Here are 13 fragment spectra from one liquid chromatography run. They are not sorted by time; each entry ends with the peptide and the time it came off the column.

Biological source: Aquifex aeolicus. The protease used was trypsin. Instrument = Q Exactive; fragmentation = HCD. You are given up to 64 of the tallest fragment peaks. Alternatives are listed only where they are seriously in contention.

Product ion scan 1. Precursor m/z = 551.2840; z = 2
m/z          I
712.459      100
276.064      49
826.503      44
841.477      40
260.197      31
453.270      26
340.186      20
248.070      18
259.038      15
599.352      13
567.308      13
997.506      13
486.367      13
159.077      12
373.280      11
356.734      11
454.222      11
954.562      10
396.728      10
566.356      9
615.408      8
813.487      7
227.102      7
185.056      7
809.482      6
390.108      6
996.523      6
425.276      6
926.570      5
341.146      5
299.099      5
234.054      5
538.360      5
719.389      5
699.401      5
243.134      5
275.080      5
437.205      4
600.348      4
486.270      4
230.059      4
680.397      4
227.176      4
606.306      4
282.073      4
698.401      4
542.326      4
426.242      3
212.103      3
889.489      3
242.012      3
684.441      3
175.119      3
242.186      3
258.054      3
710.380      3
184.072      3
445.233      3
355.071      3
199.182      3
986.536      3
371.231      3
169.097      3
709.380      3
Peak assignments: y2 +IK at 260.197, y3 +L at 373.280, y4 +L at 486.367, y5 +E at 615.408, y6 +P at 712.459, y6^2+ at 356.734, y7 +N at 826.503, y8 +C[Carbamidomethyl] at 986.536, b2 +DC[Carbamidomethyl] at 276.064, b3 +N at 390.108, y2-H2O at 242.186, y7-NH3 at 809.482, b2-H2O at 258.054, a2 at 248.070, internal LL-CO at 199.182, internal NP at 212.103, internal PE at 227.102, internal LL at 227.176, internal EL at 243.134, internal C[Carbamidomethyl]N at 275.080, internal PEL at 340.186, internal NPE at 341.146, internal PELL at 453.270, internal PELLI at 566.356
First choice: DC[Carbamidomethyl]NPELLIK
Posterior probability: 99%
Retention time: 82.8 min

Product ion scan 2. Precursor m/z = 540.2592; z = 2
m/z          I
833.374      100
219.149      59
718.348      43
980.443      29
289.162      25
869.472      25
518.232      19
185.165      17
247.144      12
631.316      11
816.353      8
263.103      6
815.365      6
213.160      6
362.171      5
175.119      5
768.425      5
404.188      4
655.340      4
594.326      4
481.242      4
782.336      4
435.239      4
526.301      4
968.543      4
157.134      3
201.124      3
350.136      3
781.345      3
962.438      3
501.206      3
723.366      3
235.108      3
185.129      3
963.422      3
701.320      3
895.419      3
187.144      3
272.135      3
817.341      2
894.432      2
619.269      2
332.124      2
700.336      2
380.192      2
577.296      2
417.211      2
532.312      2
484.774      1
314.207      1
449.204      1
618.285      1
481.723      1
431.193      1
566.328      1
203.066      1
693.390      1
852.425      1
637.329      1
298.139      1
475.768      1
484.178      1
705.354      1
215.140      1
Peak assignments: y1 +R at 175.119, y2 +N at 289.162, y3 +D at 404.188, y4 +N at 518.232, y5 +L at 631.316, y6 +S at 718.348, y7 +D at 833.374, y8 +F at 980.443, b2 +VF at 247.144, b3 +D at 362.171, b4 +S at 449.204, y2-NH3 at 272.135, y4-NH3 at 501.206, y6-H2O at 700.336, y6-NH3 at 701.320, y7-H2O at 815.365, y7-NH3 at 816.353, y8-H2O at 962.438, y8-NH3 at 963.422, y8-H2O^2+ at 481.723, b4-H2O at 431.193, a2 at 219.149, internal SL at 201.124, internal DS at 203.066, internal FD-CO at 235.108, internal FD at 263.103, internal FDS-H2O at 332.124, internal FDS at 350.136
First choice: VFDSLNDNR
Posterior probability: 99%
Retention time: 52.9 min

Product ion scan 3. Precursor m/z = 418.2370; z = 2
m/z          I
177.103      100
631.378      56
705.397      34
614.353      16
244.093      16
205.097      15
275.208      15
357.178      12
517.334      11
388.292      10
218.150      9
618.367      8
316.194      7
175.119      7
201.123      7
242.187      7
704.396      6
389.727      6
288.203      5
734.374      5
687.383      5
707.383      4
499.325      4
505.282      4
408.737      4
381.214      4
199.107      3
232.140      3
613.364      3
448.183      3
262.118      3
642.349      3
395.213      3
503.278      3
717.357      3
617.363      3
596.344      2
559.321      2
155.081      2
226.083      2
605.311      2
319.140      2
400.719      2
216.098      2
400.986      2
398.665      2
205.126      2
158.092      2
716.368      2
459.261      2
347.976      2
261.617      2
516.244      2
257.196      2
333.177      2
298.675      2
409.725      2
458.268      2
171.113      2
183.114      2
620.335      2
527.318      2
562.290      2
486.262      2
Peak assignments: y2 +KK at 275.208, y3 +L at 388.292, y4 +E at 517.334, y5 +N at 631.378, y5^2+ at 316.194, y6^2+ +F at 389.727, b2 +GF at 205.097, b3 +N at 319.140, b4 +E at 448.183, y2-H2O at 257.196, y4-H2O at 499.325, y5-H2O at 613.364, y5-NH3 at 614.353, y6-NH3^2+ at 381.214, a2 at 177.103, parent-NH3^2+ at 409.725, internal NE-CO at 216.098, internal NE-H2O at 226.083, internal LK at 242.187, internal NE at 244.093, internal FN at 262.118, internal NEL at 357.178
First choice: GFNELKK
Posterior probability: 99%
Retention time: 16.2 min

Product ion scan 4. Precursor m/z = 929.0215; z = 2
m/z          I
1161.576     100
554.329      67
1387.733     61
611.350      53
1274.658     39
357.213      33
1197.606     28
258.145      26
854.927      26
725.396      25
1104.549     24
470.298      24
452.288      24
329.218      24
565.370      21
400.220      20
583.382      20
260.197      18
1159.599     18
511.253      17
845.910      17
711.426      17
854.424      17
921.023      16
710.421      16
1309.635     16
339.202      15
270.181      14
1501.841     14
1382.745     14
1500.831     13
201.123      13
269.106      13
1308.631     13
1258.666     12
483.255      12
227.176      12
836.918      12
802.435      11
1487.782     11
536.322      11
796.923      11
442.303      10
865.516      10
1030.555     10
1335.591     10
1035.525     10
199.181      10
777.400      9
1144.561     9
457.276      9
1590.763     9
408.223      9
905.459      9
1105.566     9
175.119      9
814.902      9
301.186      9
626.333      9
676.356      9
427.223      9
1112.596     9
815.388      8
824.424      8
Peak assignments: y6 at 676.356, y7 +T at 777.400, y8 +Q at 905.459, y10 +AQ at 1104.549, y11 +G at 1161.576, y12 +I at 1274.658, y13 +L at 1387.733, y14 +I at 1500.831, b2 +SL at 201.123, b3 +G at 258.145, b4 +V at 357.213, b5 +I at 470.298, b6 +L at 583.382, b4-H2O at 339.202, b5-H2O at 452.288, b6-H2O at 565.370, a4 at 329.218, a5 at 442.303, internal LGV at 270.181, y14 13C at 1501.841
First choice: SLGVILIGAQQTASEIEK
Posterior probability: 98%
Retention time: 130.8 min

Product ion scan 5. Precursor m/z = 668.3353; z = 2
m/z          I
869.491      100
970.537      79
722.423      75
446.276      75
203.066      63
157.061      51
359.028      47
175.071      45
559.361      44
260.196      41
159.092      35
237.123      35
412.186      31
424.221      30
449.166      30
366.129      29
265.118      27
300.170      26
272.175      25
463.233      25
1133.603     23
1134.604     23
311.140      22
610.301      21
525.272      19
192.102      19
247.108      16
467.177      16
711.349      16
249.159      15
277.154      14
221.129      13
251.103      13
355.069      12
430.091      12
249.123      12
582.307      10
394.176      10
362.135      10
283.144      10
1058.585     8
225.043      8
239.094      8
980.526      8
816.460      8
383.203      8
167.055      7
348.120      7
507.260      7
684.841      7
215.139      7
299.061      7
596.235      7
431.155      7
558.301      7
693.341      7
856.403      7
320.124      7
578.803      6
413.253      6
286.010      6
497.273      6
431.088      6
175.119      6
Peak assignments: y2 +IK at 260.196, y3 +W at 446.276, y4 +L at 559.361, y5 +Y at 722.423, y6 +F at 869.491, y7 +T at 970.537, y8 +Y at 1133.603, b2 +SD at 203.066, b3 +Y at 366.129, b4 +T at 467.177, y8-H2O^2+ at 558.301, b3-H2O at 348.120, b4-H2O at 449.166, b5-H2O at 596.235, a2 at 175.071, internal TF-CO at 221.129, internal YT-CO at 237.123, internal YT-H2O at 247.108, internal TF at 249.123, internal YL-CO at 249.159, internal YT at 265.118, internal LW-CO at 272.175, internal YL at 277.154, internal FY-CO at 283.144, internal LW at 300.170, internal FY at 311.140, internal YTF-H2O at 394.176, internal YTF at 412.186, internal LWI at 413.253, internal FYL at 424.221, internal YLW at 463.233, internal TFYL at 525.272, internal FYLW at 610.301, imm W at 159.092, y8 13C at 1134.604
First choice: SDYTFYLWIK
Posterior probability: 99%
Retention time: 134.7 min

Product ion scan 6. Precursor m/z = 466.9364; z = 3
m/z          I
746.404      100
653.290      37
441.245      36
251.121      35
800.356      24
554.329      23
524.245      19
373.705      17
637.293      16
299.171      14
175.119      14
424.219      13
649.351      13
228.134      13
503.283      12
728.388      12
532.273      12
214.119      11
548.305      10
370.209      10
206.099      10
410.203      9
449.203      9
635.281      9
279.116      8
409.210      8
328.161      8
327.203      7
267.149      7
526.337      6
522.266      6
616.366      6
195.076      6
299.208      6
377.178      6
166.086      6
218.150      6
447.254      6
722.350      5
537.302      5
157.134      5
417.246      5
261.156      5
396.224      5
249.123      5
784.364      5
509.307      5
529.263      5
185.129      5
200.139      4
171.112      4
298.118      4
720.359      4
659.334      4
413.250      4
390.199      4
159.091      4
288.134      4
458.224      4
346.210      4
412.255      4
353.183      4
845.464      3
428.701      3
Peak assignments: y2 +AK at 218.150, y4 +GA at 346.210, y5 +T at 447.254, y6 +T at 548.305, y7 +T at 649.351, y8 +P at 746.404, y8^2+ at 373.705, y9 +V at 845.464, b3 +AAA at 214.119, b4 +I at 327.203, b5 +N at 441.245, b6 +I at 554.329, y2-H2O at 200.139, y8-H2O at 728.388, b5-NH3 at 424.219, b6-NH3 at 537.302, a4 at 299.208, a5 at 413.250, a6 at 526.337, internal AIN at 299.171, internal AAIN at 370.209, internal AINI at 412.255, internal PTTTG at 458.224, internal PTTTGA at 529.263
First choice: AAAINIVPTTTGAAK
Posterior probability: 99%
Retention time: 76.6 min

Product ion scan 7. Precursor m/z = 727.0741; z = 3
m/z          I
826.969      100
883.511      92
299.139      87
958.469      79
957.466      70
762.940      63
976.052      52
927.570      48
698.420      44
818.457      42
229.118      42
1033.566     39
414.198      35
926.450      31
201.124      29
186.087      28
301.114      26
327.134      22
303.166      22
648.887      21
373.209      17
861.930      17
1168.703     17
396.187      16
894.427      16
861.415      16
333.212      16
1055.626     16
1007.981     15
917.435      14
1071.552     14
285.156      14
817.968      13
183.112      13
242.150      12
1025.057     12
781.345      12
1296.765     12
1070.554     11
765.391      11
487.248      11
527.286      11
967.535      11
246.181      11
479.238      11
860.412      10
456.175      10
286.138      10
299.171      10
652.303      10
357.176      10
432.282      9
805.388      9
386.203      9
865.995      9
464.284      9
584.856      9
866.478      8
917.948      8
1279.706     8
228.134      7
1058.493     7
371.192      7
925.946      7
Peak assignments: y2 +VK at 246.181, y3 +S at 333.212, y4 +V at 432.282, y8 at 927.570, y8^2+ at 464.284, y9 +Q at 1055.626, y10 +L at 1168.703, y10^2+ at 584.856, y11 +Q at 1296.765, y11^2+ at 648.887, y12^2+ +V at 698.420, y13^2+ +E at 762.940, y14^2+ +Q at 826.969, y15^2+ +L at 883.511, y17^2+ +GQ at 976.052, y18^2+ +D at 1033.566, b2 +LD at 229.118, b3 +G at 286.138, b4 +Q at 414.198, b5 +L at 527.286, y14-H2O^2+ at 817.968, y14-NH3^2+ at 818.457, y18-NH3^2+ at 1025.057, b4-H2O at 396.187, a2 at 201.124, a4 at 386.203, internal GQ at 186.087, internal VQ at 228.134, internal QL at 242.150, internal GQL at 299.171, internal DGQ at 301.114, internal QEV at 357.176, internal LQE at 371.192
First choice: LDGQLQEVQLQPIREVSVK
Posterior probability: 99%
Probable co-eluting peptide: YYELENSAHLPPFENPEK/3 at m/z 726.34, with b2 at 327.134, y3 at 373.209, b3 at 456.175, y4 at 487.248, y7 at 860.412, y8 at 957.466, y9 at 1070.554
Retention time: 110.2 min

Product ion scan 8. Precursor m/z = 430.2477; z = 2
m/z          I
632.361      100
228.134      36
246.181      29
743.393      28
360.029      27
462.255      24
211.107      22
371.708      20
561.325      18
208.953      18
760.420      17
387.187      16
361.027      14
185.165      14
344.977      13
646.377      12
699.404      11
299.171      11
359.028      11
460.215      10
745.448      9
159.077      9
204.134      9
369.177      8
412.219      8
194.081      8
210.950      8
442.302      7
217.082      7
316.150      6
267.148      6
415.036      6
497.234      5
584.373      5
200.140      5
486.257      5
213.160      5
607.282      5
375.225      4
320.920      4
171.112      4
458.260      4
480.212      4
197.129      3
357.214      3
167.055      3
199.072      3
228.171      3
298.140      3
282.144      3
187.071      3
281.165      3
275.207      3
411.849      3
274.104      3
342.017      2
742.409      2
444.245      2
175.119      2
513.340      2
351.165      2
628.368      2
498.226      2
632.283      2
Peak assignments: y2 +VK at 246.181, y3 +E at 375.225, y4 +S at 462.255, y5 +V at 561.325, y5^2+ at 281.165, y6 +A at 632.361, y7 +Q at 760.420, b2 +VQ at 228.134, b3 +A at 299.171, y2-H2O at 228.171, y3-H2O at 357.214, y4-H2O at 444.245, y7-H2O at 742.409, y7-NH3 at 743.393, y7-H2O^2+ at 371.708, b2-NH3 at 211.107, b3-NH3 at 282.144, a2 at 200.140, internal AV at 171.112, internal SE-H2O at 199.072, internal SE at 217.082, internal VSE-H2O at 298.140, internal VSE at 316.150, internal AVSE at 387.187
First choice: VQAVSEVK
Posterior probability: 99%
Probable co-eluting peptide: SADAAPVVK/2 at m/z 429.24, with b2 at 159.077, b3 at 274.104, y4 at 442.302, y5 at 513.340, y6 at 584.373, y7 at 699.404
Retention time: 17.8 min

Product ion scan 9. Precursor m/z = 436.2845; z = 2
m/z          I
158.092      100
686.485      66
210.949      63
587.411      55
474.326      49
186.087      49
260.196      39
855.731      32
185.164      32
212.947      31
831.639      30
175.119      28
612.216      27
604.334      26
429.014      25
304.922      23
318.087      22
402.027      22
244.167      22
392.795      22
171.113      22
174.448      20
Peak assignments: y2 +LK at 260.196, y4 +TL at 474.326, y5 +I at 587.411, y6 +V at 686.485, b2 +NA at 186.087, a2 at 158.092, internal AV at 171.113
First choice: NAVITLLK
Posterior probability: 99%
Retention time: 83.3 min

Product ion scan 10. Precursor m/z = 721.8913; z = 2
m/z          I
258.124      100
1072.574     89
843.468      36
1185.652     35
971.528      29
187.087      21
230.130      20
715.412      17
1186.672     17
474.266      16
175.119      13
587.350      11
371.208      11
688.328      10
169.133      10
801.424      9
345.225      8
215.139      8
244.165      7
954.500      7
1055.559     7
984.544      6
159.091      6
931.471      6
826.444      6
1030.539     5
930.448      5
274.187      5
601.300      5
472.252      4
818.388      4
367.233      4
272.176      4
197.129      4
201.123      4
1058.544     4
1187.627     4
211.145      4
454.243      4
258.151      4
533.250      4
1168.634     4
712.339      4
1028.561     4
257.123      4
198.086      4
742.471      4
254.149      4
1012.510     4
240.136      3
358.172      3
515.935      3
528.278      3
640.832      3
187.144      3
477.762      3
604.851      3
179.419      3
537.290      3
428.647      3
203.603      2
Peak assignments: y1 +R at 175.119, y2 +V at 274.187, y3 +A at 345.225, y4 +E at 474.266, y5 +I at 587.350, y6 +Q at 715.412, y7 +Q at 843.468, y8 +Q at 971.528, y9 +T at 1072.574, y10 +I at 1185.652, b2 +AW at 258.124, b3 +I at 371.208, b4 +T at 472.252, y7-NH3 at 826.444, y8-NH3 at 954.500, y9-NH3^2+ at 528.278, y10-NH3 at 1168.634, b4-H2O at 454.243, a2 at 230.130, internal IT-CO at 187.144, internal IT-H2O at 197.129, internal IT at 215.139, internal QQ at 257.123, internal TQQ at 358.172, imm W at 159.091
First choice: AWITQQQIEAVR
Posterior probability: 99%
Retention time: 103.2 min

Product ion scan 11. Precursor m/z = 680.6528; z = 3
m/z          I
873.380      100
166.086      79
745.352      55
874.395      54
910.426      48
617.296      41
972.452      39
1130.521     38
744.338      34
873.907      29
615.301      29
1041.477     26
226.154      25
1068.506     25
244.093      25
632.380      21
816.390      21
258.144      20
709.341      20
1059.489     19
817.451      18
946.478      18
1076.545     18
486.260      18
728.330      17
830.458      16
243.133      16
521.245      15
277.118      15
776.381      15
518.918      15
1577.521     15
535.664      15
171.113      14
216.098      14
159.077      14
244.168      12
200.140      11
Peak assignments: y1 +F at 166.086, y7 at 910.426, y9 +SA at 1068.506, b2 +KE at 258.144, b4 +EV at 486.260, b5 +E at 615.301, b6 +E at 744.338, b7 +E at 873.380, b8 +V at 972.452, b9 +S at 1059.489, b10 +A at 1130.521, b14^2+ at 816.390, b15^2+ +D at 873.907, y2-NH3 at 277.118, b9-H2O at 1041.477, b9-H2O^2+ at 521.245, internal SA at 159.077, internal DQ-CO at 216.098, internal PK at 226.154, internal DQ at 244.093, internal PKEFD at 617.296, internal PKEFDQ at 745.352
First choice: KEEVEEEVSAPKEFDQF
Posterior probability: 99%
Retention time: 103.1 min

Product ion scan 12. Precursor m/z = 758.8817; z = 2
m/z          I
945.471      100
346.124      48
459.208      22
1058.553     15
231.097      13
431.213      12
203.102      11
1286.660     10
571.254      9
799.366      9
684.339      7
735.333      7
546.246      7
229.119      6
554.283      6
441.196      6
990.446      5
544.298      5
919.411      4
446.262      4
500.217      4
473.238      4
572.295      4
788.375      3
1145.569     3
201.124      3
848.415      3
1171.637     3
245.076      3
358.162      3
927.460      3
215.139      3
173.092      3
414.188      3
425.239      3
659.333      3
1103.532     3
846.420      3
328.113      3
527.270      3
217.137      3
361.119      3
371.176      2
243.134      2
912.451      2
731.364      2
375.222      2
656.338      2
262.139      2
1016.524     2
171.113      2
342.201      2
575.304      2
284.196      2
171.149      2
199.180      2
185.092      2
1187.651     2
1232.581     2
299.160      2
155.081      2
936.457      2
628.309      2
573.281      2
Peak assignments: y2 +DK at 262.139, y3 +L at 375.222, y4 +A at 446.262, y5 +E at 575.304, y6 +C[Carbamidomethyl] at 735.333, y7 +L at 848.415, y8 +P at 945.471, y8^2+ at 473.238, y9 +L at 1058.553, y10 +L at 1171.637, y11 +D at 1286.660, b2 +TE at 231.097, b3 +D at 346.124, b4 +L at 459.208, b5 +L at 572.295, y8-H2O at 927.460, b3-H2O at 328.113, b4-H2O at 441.196, b5-H2O at 554.283, a2 at 203.102, a4 at 431.213, a5 at 544.298, internal DL-CO at 201.124, internal DL at 229.119, internal ED at 245.076, internal DLL at 342.201, internal EDL at 358.162, internal C[Carbamidomethyl]EA at 361.119, internal PLC[Carbamidomethyl] at 371.176, internal PLC[Carbamidomethyl]E at 500.217, internal PLC[Carbamidomethyl]EA at 571.254, internal PLC[Carbamidomethyl]EAL at 684.339
First choice: TEDLLPLC[Carbamidomethyl]EALDK
Posterior probability: 99%
Probable co-eluting peptide: AVLELAMEIPNC[Carbamidomethyl]R/2 at m/z 758.39, with b2 at 171.113, b3 at 284.196, y4 at 546.246, y5 at 659.333, y6 at 788.375, y7 at 919.411, y8 at 990.446, y9 at 1103.532, y10 at 1232.581
Retention time: 127.0 min

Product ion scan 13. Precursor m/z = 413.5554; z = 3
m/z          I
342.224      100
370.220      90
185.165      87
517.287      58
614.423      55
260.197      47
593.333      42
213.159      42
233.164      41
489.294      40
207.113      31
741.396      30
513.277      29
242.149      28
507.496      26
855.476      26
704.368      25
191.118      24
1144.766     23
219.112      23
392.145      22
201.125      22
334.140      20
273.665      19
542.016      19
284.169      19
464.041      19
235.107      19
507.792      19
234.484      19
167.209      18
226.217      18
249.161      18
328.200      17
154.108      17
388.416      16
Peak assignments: y2 +LK at 260.197, y5 +DFA at 593.333, y9^2+ at 513.277, b4 at 370.220, b5 +F at 517.287, y6-H2O at 704.368, a4 at 342.224, a5 at 489.294, internal DFA at 334.140, internal FED at 392.145
First choice: RGGVFEDFALK
Posterior probability: 99%
Retention time: 94.1 min